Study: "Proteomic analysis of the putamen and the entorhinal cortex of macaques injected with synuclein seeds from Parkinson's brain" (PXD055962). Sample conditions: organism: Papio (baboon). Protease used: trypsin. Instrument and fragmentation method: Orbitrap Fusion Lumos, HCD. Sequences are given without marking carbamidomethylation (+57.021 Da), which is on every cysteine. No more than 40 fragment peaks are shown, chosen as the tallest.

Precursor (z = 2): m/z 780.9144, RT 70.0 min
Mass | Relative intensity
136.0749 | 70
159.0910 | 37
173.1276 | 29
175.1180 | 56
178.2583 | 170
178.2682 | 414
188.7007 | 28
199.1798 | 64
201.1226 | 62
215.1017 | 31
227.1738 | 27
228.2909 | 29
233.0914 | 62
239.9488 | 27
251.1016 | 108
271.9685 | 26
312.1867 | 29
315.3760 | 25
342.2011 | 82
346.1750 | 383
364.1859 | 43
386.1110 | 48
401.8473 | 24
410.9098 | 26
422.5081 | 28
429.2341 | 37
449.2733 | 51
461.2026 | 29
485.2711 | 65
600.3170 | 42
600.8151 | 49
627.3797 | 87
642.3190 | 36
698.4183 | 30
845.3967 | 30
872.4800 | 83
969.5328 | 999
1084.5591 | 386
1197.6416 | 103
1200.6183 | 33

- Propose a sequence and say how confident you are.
  YSLIDPSSAPELLR (confident, 99%)

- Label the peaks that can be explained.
  Y immonium at 136.0749 | SL-CO internal at 173.1276 | y1+ at 175.1180 | LI-CO internal at 199.1798 | SL internal at 201.1226 | LI internal at 227.1738 | b2-H2O+ at 233.0914 | b2+ at 251.1016 | LID internal at 342.2011 | b3-H2O+ at 346.1750 | b3+ at 364.1859 | SLID internal at 429.2341 | y9++ at 485.2711 | y5+ at 627.3797 | y6+ at 698.4183 | b8-H2O+ at 845.3967 | y8+ at 872.4800 | y9+ at 969.5328 | y10+ at 1084.5591 | y11+ at 1197.6416

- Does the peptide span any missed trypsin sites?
  The peptide contains none.

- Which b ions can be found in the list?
  b2 and b3.

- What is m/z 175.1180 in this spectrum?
  The ion y1+ gives the peak at m/z 175.1180; it corresponds to the last residue (R), charge 1+.

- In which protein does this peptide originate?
  CAP-Gly domain containing linker protein 2 (CLIP2, A0A096MZQ8, Papio anubis), residues 972 to 985.